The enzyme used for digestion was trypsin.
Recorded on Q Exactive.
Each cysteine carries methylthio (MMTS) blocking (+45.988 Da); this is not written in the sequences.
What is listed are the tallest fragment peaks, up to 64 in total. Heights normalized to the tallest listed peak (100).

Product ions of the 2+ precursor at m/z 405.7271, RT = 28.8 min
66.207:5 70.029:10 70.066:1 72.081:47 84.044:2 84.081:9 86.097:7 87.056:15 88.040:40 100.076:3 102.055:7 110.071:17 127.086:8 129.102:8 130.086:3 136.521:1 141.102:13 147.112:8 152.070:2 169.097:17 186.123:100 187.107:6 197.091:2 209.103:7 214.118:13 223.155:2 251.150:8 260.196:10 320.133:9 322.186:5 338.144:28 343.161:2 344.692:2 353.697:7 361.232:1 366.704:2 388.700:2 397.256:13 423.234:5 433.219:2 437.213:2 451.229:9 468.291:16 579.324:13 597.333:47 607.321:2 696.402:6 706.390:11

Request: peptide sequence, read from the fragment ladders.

Precursor neutral mass is 809.440 Da (m/z 405.7271, charge state 2+).

With water plus a proton (19.018) as the starting point, the y ladder from the C-terminus reads:
y1 147.112: +128.094 = K
y2 260.196: +113.084 = L/I
y3 397.256: +137.060 = H
y4 468.291: +71.035 = A
y5 597.333: +129.042 = E
y6 696.402: +99.069 = V
Last y ion to whole peptide (MH+): 114.04 = N

The b-ion series, read from the N-terminus, with a start of 1.007 (one proton):
b2 214.118: +213.111 = possibly G + R, or N + V
b3 343.161: +129.043 = E

The peptide NVEAHLK is the match, with a theoretical mass of 809.440 Da. The steps do not tell L from I, so the letters chosen there are not shown by the ladders.

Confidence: 99%
Fragment ions: 147.112 is y1+ | 260.196 is y2+ | 397.256 is y3+ | 468.291 is y4+ | 597.333 is y5+ | 696.402 is y6+ | 214.118 is b2+ | 343.161 is b3+ | 129.102 is y1-H2O+ | 130.086 is y1-NH3+ | 579.324 is y5-H2O+ | 197.091 is b2-NH3+ | 87.056 is a1+ | 186.123 is a2+ | 209.103 is internal AH | 223.155 is internal HL-CO | 251.150 is internal HL | 320.133 is internal EAH-H2O | 322.186 is internal AHL | 338.144 is internal EAH | 437.213 is internal VEAH | 451.229 is internal EAHL | 72.081 is imm. V | 84.044 is imm. E-H2O | 84.081 is imm. K-NH3 | 86.097 is imm. L/I | 102.055 is imm. E | 110.071 is imm. H